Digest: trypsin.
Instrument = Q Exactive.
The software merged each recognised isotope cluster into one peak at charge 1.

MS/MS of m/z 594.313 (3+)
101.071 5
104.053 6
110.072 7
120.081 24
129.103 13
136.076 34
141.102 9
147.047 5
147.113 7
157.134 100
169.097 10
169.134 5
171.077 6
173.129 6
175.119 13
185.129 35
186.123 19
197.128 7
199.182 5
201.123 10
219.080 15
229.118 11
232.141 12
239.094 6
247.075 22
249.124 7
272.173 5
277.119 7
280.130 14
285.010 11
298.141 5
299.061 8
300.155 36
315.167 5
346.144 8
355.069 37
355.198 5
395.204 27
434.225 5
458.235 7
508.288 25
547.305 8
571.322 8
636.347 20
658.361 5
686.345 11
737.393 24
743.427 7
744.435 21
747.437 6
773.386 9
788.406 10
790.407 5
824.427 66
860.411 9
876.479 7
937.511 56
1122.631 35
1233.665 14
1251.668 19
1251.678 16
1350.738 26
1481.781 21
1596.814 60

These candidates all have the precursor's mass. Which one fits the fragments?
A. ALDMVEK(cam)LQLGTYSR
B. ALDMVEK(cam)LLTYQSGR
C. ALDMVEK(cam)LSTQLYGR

C
For the b and y ions, the match counts are 10 for A, 11 for B and 15 for C.

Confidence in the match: 0.90
Peak assignments:
Q immonium 101.071
M immonium 104.053
Y immonium 136.076
a2 157.134
internal-LS-28 173.129
y1 175.119
b2 185.129
internal-LS 201.123
internal-DM-28 219.080
internal-LD 229.118
y2 232.141
internal-DM 247.075
b3 300.155
internal-EK(cam) 315.167
internal-DMV 346.144
y3 395.204
y4 508.288
y5 636.347
y6 737.393
y7 824.427
y8 937.511
y9 1122.631
y10-18 1233.665
y10 1251.668
y11 1350.738
y12 1481.781
y13 1596.814